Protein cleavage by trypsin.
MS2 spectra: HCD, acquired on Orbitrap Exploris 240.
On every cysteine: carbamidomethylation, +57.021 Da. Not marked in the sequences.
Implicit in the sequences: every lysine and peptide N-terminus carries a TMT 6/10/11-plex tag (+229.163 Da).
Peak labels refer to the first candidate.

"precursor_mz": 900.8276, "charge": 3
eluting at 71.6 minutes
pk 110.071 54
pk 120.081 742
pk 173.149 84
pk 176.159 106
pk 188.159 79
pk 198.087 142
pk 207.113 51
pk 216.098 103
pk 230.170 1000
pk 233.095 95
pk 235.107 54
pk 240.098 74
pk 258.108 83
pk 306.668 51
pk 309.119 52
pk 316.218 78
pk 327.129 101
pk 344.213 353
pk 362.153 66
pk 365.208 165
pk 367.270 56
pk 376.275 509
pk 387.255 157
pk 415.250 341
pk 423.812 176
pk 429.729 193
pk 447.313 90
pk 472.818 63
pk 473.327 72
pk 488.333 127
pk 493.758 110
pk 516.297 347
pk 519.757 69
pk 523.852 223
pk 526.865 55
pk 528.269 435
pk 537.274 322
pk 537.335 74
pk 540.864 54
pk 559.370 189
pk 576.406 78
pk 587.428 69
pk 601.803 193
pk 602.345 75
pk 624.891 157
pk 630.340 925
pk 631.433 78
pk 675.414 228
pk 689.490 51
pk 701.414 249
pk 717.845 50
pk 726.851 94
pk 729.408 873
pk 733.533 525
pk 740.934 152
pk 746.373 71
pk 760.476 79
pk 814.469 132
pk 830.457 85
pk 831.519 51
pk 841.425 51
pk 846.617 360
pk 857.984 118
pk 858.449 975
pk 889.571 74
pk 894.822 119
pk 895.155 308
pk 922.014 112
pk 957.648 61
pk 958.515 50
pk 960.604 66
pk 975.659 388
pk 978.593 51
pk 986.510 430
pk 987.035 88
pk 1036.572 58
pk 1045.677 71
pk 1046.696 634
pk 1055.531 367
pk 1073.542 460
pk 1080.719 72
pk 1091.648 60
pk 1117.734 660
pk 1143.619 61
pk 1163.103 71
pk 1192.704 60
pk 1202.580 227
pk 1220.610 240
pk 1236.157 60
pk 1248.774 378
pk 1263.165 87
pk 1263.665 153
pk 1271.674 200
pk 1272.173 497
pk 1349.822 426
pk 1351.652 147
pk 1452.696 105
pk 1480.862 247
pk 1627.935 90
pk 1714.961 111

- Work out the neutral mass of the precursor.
  2699.461 Da; that is (m/z − 1.00728) times 3.

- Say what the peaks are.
  120.081 (imm. F), 198.087 (TN-H2O internal), 207.113 (SF-CO internal), 216.098 (TN internal), 230.170 (tag ion), 233.095 (MT internal), 235.107 (SF internal), 240.098 (EQ-H2O internal), 258.108 (EQ internal), 316.218 (a1), 344.213 (b1), 367.270 (y2++), 376.275 (y1), 387.255 (a2), 415.250 (b2), 423.812 (y3++), 488.333 (y4++), 516.297 (b3), 523.852 (y5++), 559.370 (y6++), 602.345 (a4), 624.891 (y7++), 630.340 (b4), 675.414 (y8++), 701.414 (a5), 729.408 (b5), 733.533 (y2), 740.934 (y9++), 814.469 (y10++), 830.457 (a6), 841.425 (b6-NH3), 846.617 (y3), 857.984 (y11++), 858.449 (b6), 894.822 (precursor-H2O+++), 895.155 (precursor-NH3+++), 922.014 (y12++), 957.648 (y4-H2O), 958.515 (a7), 975.659 (y4), 986.510 (b7), 1046.696 (y5), 1055.531 (b8-H2O), 1073.542 (b8), 1117.734 (y6), 1143.619 (y16++), 1163.103 (b17++), 1220.610 (b9), 1248.774 (y7), 1349.822 (y8), 1351.652 (b10), 1452.696 (b11), 1480.862 (y9), 1627.935 (y10), 1714.961 (y11)

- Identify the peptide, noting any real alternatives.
  1) NATNVEQSFMTMAAEIKK, probability 99%

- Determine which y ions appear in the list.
  y1, y2, y3, y4, y5, y6, y7, y8, y9, y10, y11, y12 and y16.

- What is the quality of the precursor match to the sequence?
  Since the calculated m/z is 900.8271, the error works out to +0.5 ppm.

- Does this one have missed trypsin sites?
  After K17; 1 in total.